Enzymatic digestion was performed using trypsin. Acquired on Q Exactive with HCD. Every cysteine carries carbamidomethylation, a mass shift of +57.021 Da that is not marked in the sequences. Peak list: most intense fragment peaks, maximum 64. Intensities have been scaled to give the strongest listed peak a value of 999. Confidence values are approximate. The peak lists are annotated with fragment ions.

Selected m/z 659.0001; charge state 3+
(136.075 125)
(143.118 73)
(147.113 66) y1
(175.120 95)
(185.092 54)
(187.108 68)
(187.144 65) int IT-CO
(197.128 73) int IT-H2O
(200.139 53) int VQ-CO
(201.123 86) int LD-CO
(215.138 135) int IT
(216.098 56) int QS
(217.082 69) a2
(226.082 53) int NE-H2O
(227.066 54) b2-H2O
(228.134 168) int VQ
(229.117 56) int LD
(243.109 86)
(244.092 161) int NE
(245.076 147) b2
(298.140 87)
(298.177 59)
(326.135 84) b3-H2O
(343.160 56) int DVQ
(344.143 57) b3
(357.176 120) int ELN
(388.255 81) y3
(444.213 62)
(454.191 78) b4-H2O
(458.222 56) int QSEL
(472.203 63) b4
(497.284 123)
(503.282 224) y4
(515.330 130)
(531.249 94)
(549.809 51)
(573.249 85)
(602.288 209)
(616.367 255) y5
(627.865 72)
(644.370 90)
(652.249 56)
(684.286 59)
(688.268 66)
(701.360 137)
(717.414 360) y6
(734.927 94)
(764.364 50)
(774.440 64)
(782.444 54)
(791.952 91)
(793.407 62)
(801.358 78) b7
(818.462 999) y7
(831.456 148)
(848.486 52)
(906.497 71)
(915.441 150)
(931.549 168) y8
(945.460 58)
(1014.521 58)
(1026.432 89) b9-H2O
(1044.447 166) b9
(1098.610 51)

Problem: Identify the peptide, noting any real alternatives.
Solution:
- EDVQSELNEITTLDQLK (0.99)

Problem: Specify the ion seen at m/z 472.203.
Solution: m/z 472.203 is due to b4, that is, the first 4 residues (EDVQ), charge 1+.

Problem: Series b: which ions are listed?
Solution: b2, b3, b4, b7 and b9.